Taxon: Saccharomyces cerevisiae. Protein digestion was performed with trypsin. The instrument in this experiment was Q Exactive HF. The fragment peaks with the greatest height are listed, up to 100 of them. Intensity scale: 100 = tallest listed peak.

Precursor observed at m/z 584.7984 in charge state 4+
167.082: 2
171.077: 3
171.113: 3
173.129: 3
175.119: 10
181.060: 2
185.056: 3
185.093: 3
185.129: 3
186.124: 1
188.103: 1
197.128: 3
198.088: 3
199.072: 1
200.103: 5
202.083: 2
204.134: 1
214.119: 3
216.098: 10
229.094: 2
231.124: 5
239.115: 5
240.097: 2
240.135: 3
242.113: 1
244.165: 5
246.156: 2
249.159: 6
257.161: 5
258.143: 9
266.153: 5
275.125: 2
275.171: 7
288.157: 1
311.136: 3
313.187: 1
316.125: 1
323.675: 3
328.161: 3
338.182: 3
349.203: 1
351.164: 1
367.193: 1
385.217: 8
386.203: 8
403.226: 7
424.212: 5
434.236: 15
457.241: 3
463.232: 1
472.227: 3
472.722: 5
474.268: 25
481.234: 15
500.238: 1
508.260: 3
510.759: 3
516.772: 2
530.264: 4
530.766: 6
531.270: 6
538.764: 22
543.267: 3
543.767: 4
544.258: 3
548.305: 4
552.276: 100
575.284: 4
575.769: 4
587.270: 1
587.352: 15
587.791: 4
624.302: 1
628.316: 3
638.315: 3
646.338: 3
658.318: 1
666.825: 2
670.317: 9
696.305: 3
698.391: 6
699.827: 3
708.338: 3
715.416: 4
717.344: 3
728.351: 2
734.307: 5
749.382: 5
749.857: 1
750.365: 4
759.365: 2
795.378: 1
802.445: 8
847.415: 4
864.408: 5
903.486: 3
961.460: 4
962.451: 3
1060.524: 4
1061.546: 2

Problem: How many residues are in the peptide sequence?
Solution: Residue count: 22.

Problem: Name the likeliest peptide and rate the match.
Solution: KHHTAASNNVNTGTTSQIAQQK
Assignment confidence: near certain

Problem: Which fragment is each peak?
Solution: y2-H2O 257.161, y2-NH3 258.143, y2 275.171, b5++ 288.157, int QIA 313.187, int SNN 316.125, b6++ 323.675, int NNV 328.161, b7++ 367.193, y3-H2O 385.217, y3-NH3 386.203, b3 403.226, b8++ 424.212, y4-NH3 457.241, b9-H2O++ 472.227, b9-NH3++ 472.722, y4 474.268, b9++ 481.234, b10++ 530.766, b10++ iso1 531.270, y5 587.352, b11++ 587.791, b12++ 638.315, b6 646.338, b13-NH3++ 658.318, b13++ 666.825, y6-NH3 698.391, b14-H2O++ 708.338, y6 715.416, b14++ 717.344, b15-NH3++ 759.365, y7 802.445, b8 847.415, y8 903.486, b9 961.460, b10 1060.524, y10 1061.546